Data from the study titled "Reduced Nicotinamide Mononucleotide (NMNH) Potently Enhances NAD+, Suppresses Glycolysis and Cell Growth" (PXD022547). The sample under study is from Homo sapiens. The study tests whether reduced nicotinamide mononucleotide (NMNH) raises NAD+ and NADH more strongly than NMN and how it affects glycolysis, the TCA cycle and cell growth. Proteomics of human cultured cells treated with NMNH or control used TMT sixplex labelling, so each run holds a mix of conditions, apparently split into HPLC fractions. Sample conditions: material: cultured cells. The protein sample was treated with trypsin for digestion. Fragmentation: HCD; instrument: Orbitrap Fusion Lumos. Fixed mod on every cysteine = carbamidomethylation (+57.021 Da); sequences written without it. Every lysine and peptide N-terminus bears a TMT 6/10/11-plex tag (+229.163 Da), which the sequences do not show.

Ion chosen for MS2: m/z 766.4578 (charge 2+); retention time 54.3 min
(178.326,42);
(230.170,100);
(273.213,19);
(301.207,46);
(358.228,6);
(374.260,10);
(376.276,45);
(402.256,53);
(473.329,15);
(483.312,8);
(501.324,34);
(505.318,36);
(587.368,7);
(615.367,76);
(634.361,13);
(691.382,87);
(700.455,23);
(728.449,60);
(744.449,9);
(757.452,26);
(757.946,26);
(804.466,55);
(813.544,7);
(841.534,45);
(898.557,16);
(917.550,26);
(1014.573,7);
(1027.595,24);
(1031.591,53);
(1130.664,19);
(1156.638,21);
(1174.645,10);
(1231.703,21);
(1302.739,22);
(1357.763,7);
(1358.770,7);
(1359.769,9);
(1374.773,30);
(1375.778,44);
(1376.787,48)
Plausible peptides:
- ATVNLLGEEK, 0.99
Chemical formula: C62[13C]8H120N14[15N]2O21; Calculated monoisotopic mass: 1530.9023 Da; Precursor mass error: -0.8 ppm; Matched intensity: 81%; Bonds covered: 9 of 9; Observed mass: 1530.901 Da
Fragment ions:
230.17 → whole tag
273.21 → a1
301.21 → b1
374.26 → a2
376.28 → y1
402.26 → b2
473.33 → a3
483.31 → b3-H2O
501.32 → b3
505.32 → y2
587.37 → a4
615.37 → b4
634.36 → y3
691.38 → y4
700.46 → a5
728.45 → b5
757.45 → precursor-H2O(2+)
757.95 → precursor-NH3(2+)
804.47 → y5
813.54 → a6
841.53 → b6
898.56 → b7
917.55 → y6
1014.57 → y7-NH3
1027.60 → b8
1031.59 → y7
1130.66 → y8
1156.64 → b9
1231.70 → y9